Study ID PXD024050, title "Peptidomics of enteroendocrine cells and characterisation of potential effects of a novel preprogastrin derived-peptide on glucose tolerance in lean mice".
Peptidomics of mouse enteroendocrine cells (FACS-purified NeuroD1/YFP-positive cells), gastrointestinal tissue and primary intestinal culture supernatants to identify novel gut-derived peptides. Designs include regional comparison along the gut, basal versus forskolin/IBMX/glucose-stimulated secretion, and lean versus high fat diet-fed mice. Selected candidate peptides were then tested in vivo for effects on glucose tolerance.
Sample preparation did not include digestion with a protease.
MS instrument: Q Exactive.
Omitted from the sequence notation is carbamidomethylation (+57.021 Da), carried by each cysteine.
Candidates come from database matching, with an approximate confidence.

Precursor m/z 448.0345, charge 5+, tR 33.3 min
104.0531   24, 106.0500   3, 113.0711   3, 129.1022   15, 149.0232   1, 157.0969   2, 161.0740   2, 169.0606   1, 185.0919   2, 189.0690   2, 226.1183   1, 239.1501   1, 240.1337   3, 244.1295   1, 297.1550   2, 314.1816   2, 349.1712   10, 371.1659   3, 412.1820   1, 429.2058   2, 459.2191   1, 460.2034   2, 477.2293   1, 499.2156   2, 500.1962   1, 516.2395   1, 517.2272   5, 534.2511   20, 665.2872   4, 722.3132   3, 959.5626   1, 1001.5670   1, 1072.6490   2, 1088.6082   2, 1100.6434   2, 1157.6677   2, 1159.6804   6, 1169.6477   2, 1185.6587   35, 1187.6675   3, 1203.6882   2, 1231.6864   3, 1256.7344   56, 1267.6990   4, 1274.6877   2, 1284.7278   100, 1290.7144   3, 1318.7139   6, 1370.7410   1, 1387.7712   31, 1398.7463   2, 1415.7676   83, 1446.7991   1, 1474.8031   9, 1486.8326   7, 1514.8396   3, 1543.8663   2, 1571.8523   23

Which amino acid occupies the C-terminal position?
Serine, i.e. S.

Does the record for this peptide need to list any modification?
The answer is no.

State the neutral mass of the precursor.
The m/z less the proton mass (1.00728), all multiplied by 5, is 2235.136 Da.

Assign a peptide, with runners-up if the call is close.
PSIVGRPRHQGVMVGMGQKDS - 98%

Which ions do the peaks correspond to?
[(104.0531, "imm M"), (106.0500, "y1"), (157.0969, "a2"), (161.0740, "internal-GM-CO"), (185.0919, "b2"), (189.0690, "internal-GM"), (244.1295, "internal-KD"), (314.1816, "internal-GQK"), (349.1712, "y3"), (429.2058, "internal-GQKD"), (459.2191, "y4-H2O"), (460.2034, "y4-NH3"), (477.2293, "y4"), (516.2395, "y5-H2O"), (517.2272, "y5-NH3"), (534.2511, "y5"), (665.2872, "y6"), (722.3132, "y7"), (1157.6677, "a11"), (1185.6587, "b11"), (1256.7344, "a12"), (1267.6990, "b12-NH3"), (1284.7278, "b12"), (1387.7712, "a13"), (1398.7463, "b13-NH3"), (1415.7676, "b13"), (1486.8326, "a14"), (1514.8396, "b14"), (1543.8663, "a15"), (1571.8523, "b15")]

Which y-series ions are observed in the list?
y1, y3, y4, y5, y6 and y7.

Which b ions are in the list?
b2, b11, b12, b13, b14 and b15.

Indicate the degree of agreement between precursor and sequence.
The calculated m/z comes out at 448.0346, for an error of -0.2 ppm.